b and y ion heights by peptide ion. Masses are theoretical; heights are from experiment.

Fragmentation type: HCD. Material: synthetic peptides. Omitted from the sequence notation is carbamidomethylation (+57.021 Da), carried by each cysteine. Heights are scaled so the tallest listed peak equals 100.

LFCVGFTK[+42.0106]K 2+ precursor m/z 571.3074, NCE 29
picco 1028.523: 16 [y8]
picco 881.455: 100 [y7]
picco 721.424: 53 [y6]
picco 622.356: 88 [y5]
picco 565.334: 11 [y4]
picco 514.765: 9 [y8(2+)]
picco 441.231: 20 [y7(2+)]
picco 421.190: 29 [b3]
picco 418.266: 15 [y3]
picco 317.218: 12 [y2]
picco 261.160: 31 [b2]
picco 147.113: 6 [y1]

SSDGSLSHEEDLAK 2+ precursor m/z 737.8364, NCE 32
picco 1328.560: 24 [b13]
picco 1300.602: 16 [y12]
picco 1257.523: 26 [b12]
picco 1185.575: 17 [y11]
picco 1144.439: 55 [b11]
picco 1128.553: 14 [y10]
picco 1041.521: 31 [y9]
picco 1029.412: 10 [b10]
picco 928.437: 100 [y8]
picco 900.369: 14 [b9]
picco 841.405: 57 [y7]
picco 771.327: 10 [b8]
picco 704.346: 36 [y6]
picco 694.320: 26 [y13(2+)]
picco 650.804: 43 [y12(2+)]
picco 634.268: 3 [b7]
picco 629.265: 2 [b12(2+)]
picco 593.291: 66 [y11(2+)]
picco 575.304: 24 [y5]
picco 572.723: 9 [b11(2+)]
picco 564.780: 14 [y10(2+)]
picco 547.236: 5 [b6]
picco 521.264: 12 [y9(2+)]
picco 464.722: 16 [y8(2+)]
picco 446.261: 19 [y4]
picco 434.152: 16 [b5]
picco 421.206: 10 [y7(2+)]
picco 347.120: 12 [b4]
picco 331.234: 48 [y3]
picco 290.098: 10 [b3]
picco 218.150: 66 [y2]
picco 175.071: 22 [b2]
picco 147.113: 71 [y1]

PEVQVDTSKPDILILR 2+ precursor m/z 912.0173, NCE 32
picco 1596.932: 3 [y14]
picco 1497.864: 10 [y13]
picco 1369.805: 29 [y12]
picco 1309.663: 1 [b12]
picco 1270.737: 55 [y11]
picco 1196.579: 3 [b11]
picco 1155.710: 30 [y10]
picco 1054.662: 24 [y9]
picco 984.500: 7 [b9]
picco 967.630: 15 [y8]
picco 863.491: 6 [y15(2+)]
picco 856.405: 3 [b8]
picco 839.535: 73 [y7]
picco 798.970: 28 [y14(2+)]
picco 769.373: 4 [b7]
picco 749.435: 15 [y13(2+)]
picco 742.482: 3 [y6]
picco 685.406: 7 [y12(2+)]
picco 668.325: 18 [b6]
picco 635.872: 4 [y11(2+)]
picco 627.455: 38 [y5]
picco 578.358: 2 [y10(2+)]
picco 553.298: 25 [b5]
picco 514.371: 9 [y4]
picco 484.319: 1 [y8(2+)]
picco 454.230: 66 [b4]
picco 401.287: 8 [y3]
picco 326.171: 64 [b3]
picco 288.203: 9 [y2]
picco 227.103: 100 [b2]
picco 175.119: 20 [y1]